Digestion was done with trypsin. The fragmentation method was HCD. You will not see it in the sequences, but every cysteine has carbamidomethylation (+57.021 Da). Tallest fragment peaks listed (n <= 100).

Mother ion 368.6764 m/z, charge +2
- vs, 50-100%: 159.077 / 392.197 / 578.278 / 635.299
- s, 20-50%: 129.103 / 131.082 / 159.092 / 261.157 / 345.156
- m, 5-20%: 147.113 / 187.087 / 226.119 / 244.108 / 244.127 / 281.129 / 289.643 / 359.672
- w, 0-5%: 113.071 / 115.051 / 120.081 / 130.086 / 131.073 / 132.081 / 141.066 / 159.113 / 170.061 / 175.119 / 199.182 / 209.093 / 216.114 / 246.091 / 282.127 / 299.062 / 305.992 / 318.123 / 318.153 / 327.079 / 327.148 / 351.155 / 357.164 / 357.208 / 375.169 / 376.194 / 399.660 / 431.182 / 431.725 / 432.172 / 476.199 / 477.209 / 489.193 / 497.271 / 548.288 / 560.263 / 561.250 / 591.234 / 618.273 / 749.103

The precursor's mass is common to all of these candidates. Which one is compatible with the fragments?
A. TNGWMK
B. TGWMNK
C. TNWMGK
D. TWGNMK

Select B (TGWMNK). Matched b and y ions by option: 3 for A, 10 for B, 3 for C and 5 for D.

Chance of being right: 0.98
What each peak is:
mz,ion
129.103,y1-H2O
130.086,y1-NH3
131.082,a2
141.066,b2-H2O
147.113,y1
159.077,b2
159.092,immonium W
216.114,int GW-CO
244.108,int GW
244.127,y2-NH3
246.091,int MN
261.157,y2
281.129,y4-NH3++
289.643,y4++
318.153,y5++
327.148,b3-H2O
345.156,b3
359.672,parent-H2O++
375.169,y3-NH3
392.197,y3
432.172,int WMN
476.199,b4
489.193,int GWMN
560.263,y4-H2O
561.250,y4-NH3
578.278,y4
618.273,y5-NH3
635.299,y5